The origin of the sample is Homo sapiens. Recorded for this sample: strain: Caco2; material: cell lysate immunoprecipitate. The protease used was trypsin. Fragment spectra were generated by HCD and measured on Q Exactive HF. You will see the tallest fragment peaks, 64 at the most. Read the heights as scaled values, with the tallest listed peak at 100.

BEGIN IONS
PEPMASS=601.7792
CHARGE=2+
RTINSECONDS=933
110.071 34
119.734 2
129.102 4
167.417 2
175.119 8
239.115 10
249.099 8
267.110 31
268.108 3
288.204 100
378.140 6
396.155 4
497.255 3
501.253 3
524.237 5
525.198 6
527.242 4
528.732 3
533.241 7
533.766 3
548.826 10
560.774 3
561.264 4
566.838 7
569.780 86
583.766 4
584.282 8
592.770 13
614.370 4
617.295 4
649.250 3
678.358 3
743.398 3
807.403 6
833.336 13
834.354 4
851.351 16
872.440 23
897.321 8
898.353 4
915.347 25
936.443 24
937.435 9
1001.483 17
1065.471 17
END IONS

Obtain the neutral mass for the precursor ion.
With 1.00728 as the proton mass, (m/z − 1.00728) × 2 = 1201.544 Da.

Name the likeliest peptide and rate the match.
HEEEM(ox)KDLR
P(correct): 99%
Could also be: none

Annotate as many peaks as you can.
imm H 110.071
y1 175.119
a2 239.115
b2-H2O 249.099
b2 267.110
y2 288.204
b3-H2O 378.140
b3 396.155
y8-H2O^2+ 524.237
b4 525.198
y8^2+ 533.241
prec-CH4SO^2+ 569.780
prec-H2O^2+ 592.770
y5 678.358
y6 807.403
b7-CH4SO 851.351
b7 915.347
y7 936.443
y8-CH4SO 1001.483
y8 1065.471

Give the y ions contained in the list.
y1, y2, y5, y6, y7 and y8.

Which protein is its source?
Keratin, type I cytoskeletal 10 (KRT10, P13645), residues 287 to 295.

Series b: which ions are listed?
b2, b3, b4 and b7.